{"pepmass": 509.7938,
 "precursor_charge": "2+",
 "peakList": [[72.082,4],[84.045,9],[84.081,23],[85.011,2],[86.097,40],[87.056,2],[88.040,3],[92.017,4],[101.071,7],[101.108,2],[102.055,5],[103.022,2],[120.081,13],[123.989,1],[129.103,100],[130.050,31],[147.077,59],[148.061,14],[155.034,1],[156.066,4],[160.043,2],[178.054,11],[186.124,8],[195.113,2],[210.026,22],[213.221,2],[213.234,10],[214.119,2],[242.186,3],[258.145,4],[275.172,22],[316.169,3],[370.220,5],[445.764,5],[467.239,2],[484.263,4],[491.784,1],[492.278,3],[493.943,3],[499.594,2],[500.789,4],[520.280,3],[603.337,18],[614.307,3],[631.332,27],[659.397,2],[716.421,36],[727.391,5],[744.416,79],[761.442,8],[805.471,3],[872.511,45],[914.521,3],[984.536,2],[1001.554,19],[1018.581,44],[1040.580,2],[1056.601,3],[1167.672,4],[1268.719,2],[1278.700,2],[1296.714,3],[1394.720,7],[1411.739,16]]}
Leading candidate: NVRNFLKQ
Probability correct: 99%
Modifications: none | Monoisotopic mass: 1017.5720 Da | Error: +1.1 ppm | Explained intensity: 65% | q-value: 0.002 | Source protein: Glutamyl endopeptidase (sspA, P0C1U8) | Location: 269-276 | Neutral mass: 1017.573 Da
Peak assignments: {"immonium V": 72.082, "immonium Q-NH3": 84.045, "immonium K-NH3": 84.081, "immonium L/I": 86.097, "a1": 87.056, "immonium Q": 101.071, "immonium K": 101.108, "immonium F": 120.081, "y1-NH3": 130.050, "y1": 147.077, "a2": 186.124, "b2": 214.119, "int(LK)": 242.186, "y2-NH3": 258.145, "y2": 275.172, "b5^2+": 316.169, "b3": 370.220, "b4-NH3": 467.239, "b4": 484.263, "prec-H2O^2+": 500.789, "a5": 603.337, "b5-NH3": 614.307, "b5": 631.332, "a6": 716.421, "b6-NH3": 727.391, "b6": 744.416, "y6": 805.471, "b7": 872.511, "prec": 1018.581}

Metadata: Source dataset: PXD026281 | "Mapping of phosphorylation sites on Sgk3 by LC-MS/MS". The sample analysed here came from Homo sapiens. Proteolytic enzyme: Glu-C. Analysis was carried out on Q Exactive. The peak lists were processed by MaxQuant, which moves fragments of known charge to their 1+ m/z.